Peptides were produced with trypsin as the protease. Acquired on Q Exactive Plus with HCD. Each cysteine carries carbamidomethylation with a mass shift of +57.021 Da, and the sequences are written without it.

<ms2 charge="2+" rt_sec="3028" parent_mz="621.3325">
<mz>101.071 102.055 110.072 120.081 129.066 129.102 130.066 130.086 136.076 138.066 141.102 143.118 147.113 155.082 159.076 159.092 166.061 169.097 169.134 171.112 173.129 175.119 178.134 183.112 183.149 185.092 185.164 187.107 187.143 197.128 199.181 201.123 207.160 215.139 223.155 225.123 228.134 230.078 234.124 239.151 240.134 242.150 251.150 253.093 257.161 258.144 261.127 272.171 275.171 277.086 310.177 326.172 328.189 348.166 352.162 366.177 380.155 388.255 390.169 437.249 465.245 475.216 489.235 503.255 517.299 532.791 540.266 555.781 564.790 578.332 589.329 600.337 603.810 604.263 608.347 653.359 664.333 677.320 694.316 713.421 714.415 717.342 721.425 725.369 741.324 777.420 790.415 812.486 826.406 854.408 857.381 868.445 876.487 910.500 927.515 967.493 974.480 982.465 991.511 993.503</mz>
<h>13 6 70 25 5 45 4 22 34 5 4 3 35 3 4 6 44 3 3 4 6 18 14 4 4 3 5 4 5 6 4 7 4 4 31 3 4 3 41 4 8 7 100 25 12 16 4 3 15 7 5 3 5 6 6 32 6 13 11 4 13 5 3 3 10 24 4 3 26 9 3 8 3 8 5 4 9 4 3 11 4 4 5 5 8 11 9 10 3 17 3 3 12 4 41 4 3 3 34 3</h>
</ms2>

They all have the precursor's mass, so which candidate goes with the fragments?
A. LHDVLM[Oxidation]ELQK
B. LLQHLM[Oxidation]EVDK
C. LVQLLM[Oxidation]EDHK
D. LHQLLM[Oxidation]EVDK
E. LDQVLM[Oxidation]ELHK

A - LHDVLM[Oxidation]ELQK. Count of matched b and y ions: 16 for A, 2 for B, 3 for C, 4 for D and 2 for E.

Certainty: near certain, 99%
Peak identities: 251.150 [b2], 110.072 [imm(H)], 129.102 [y1-H2O], 927.515 [y8-CH4SO], 147.113 [y1], 991.511 [y8], 366.177 [b3], 223.155 [a2], 564.790 [y9++], 253.093 [HD internal], 532.791 [y9-CH4SO++], 130.086 [y1-NH3], 854.408 [b7], 258.144 [y2-NH3], 275.171 [y2], 101.071 [imm(Q)], 388.255 [y3], 465.245 [b4], 257.161 [y2-H2O], 876.487 [y7], 713.421 [y6-CH4SO], 777.420 [y6], 390.169 [LM[Oxidation]E internal], 517.299 [y4], 812.486 [y7-CH4SO], 578.332 [b5], 664.333 [y5], 790.415 [b7-CH4SO], 600.337 [y5-CH4SO], 277.086 [M[Oxidation]E internal], 242.150 [LQ internal], 352.162 [HDV internal], 348.166 [b3-H2O], 102.055 [imm(E)], 328.189 [DVL internal], 725.369 [b6], 437.249 [a4], 967.493 [b8], 261.127 [LM[Oxidation] internal], 589.329 [precursor-CH4SO++], 503.255 [LM[Oxidation]EL internal], 974.480 [y8-NH3], 489.235 [VLM[Oxidation]E internal], 555.781 [y9-H2O++]